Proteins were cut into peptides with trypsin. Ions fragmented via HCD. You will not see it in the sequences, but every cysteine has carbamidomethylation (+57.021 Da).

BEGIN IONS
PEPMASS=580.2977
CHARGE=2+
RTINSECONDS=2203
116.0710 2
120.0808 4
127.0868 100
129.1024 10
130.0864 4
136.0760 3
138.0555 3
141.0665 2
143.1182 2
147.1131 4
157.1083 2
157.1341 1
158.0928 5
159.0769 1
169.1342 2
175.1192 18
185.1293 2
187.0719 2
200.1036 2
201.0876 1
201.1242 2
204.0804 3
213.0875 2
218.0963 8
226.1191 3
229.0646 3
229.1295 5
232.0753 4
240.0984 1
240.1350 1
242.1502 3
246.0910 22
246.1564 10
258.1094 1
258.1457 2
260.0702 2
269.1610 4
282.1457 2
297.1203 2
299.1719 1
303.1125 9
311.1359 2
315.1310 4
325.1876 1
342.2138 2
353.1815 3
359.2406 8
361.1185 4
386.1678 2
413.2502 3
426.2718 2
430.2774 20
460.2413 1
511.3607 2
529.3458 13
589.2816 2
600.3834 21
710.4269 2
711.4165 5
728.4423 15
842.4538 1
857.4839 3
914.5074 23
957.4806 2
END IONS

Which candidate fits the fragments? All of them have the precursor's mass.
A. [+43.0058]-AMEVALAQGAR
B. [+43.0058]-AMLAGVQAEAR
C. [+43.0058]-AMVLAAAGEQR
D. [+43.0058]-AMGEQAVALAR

D, i.e. [+43.0058]-AMGEQAVALAR. b and y ion matches: 4 for A, 4 for B, 3 for C and 11 for D.

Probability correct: 99%
Peak labels: y1 at 175.1192, y2 at 246.1564, y3 at 359.2406, y4 at 430.2774, y5 at 529.3458, y6 at 600.3834, y7 at 728.4423, y8 at 857.4839, y9 at 914.5074, b2 at 246.0910, b3 at 303.1125, y1-H2O at 157.1083, y1-NH3 at 158.0928, y2-NH3 at 229.1295, y3-NH3 at 342.2138, y4-NH3 at 413.2502, y7-NH3 at 711.4165, a2 at 218.0963, int AL-CO at 157.1341, int GE-CO at 159.0769, int AL at 185.1293, int GE at 187.0719, int QA at 200.1036, int EQ-H2O at 240.0984, int AVA at 242.1502, int EQ at 258.1094, int GEQ-H2O at 297.1203, int QAV at 299.1719, int GEQ at 315.1310, int GEQA at 386.1678